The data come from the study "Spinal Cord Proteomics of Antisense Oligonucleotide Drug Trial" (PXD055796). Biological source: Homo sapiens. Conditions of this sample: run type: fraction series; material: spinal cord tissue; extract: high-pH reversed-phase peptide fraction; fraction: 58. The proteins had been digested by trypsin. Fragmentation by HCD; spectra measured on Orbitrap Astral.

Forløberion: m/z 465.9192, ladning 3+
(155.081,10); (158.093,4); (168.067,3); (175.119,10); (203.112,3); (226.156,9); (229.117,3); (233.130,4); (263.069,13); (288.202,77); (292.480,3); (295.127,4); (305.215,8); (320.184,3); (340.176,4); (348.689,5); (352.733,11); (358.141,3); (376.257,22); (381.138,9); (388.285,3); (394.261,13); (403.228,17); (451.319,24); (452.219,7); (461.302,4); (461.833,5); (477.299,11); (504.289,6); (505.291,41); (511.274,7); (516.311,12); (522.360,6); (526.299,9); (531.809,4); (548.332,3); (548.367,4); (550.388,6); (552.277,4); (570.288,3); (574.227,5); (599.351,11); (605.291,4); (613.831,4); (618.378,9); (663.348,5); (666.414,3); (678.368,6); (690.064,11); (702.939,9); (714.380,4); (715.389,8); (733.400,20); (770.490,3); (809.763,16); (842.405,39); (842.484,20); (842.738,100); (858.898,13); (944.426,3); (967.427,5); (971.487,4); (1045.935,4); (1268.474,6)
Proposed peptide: [TMTpro]-AEIDM[Oxidation]LDIR
Probability: 99%
PTMs: a TMTpro tag on the N-terminus and oxidation on M5; Chemical formula: C53[13C]7H103N13[15N]2O20S; Calculated monoisotopic mass: 1394.7400 Da; Explained intensity: 33%; Cleavages seen: 7 of 8; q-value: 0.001; Taxon: Homo sapiens; Residues whose order the peaks leave open: A1-E2
Ions assigned: 158.093 y1-NH3, 175.119 y1, 288.202 y2, 305.215 whole tag, 403.228 y3, 477.299 a2, 505.291 b2, 516.311 y4, 599.351 y5-CH4SO, 618.378 b3, 663.348 y5, 715.389 b4-H2O, 733.400 b4